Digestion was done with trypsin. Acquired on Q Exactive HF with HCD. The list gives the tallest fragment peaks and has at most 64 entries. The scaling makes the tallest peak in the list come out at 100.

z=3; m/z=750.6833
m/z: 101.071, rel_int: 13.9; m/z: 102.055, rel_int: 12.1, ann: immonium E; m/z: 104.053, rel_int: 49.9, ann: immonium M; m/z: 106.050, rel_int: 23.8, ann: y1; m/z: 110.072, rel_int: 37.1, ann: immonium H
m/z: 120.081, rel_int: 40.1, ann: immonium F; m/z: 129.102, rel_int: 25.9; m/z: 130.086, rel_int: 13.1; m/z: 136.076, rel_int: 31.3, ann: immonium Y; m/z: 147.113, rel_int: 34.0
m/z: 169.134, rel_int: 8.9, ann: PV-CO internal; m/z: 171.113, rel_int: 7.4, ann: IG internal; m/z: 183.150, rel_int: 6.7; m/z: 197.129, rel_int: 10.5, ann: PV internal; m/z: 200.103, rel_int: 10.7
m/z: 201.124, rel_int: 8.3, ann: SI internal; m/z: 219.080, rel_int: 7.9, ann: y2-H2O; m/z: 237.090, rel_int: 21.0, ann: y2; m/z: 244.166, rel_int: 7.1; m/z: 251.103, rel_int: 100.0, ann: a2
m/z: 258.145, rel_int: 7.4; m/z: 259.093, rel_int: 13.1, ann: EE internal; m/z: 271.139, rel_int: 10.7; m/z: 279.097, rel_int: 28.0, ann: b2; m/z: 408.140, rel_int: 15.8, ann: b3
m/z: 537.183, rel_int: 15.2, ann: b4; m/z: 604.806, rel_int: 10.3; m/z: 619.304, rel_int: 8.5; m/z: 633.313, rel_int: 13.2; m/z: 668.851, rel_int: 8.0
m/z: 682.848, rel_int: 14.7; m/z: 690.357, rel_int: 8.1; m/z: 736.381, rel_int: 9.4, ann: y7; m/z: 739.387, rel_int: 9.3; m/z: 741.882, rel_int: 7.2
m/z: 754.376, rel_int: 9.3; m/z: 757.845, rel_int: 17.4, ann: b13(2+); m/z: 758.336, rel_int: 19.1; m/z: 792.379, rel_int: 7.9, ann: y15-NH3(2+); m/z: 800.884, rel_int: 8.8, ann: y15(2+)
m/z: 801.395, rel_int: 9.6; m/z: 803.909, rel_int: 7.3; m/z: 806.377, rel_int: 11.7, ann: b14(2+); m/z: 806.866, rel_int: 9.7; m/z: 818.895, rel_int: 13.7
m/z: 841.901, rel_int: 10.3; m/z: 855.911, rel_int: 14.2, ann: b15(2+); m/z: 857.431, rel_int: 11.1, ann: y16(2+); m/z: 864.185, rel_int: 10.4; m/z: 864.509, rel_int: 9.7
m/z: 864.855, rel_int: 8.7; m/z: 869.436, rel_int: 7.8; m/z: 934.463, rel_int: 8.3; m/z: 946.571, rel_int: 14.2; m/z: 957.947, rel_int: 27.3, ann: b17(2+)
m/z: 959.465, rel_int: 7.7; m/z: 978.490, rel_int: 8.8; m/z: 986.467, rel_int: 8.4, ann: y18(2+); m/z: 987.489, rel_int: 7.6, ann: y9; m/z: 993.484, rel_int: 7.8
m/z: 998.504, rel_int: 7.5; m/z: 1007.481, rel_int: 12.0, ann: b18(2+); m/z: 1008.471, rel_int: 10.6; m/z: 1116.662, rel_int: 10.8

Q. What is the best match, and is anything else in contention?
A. DYEEIGPSICRHNPVFGVMS (0.99)

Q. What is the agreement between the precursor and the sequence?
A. Theory gives m/z 750.6821; the error is then +1.6 ppm.

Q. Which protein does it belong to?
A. Actin-related protein 3 (Actr3, Q99JY9), residues 399 to 418.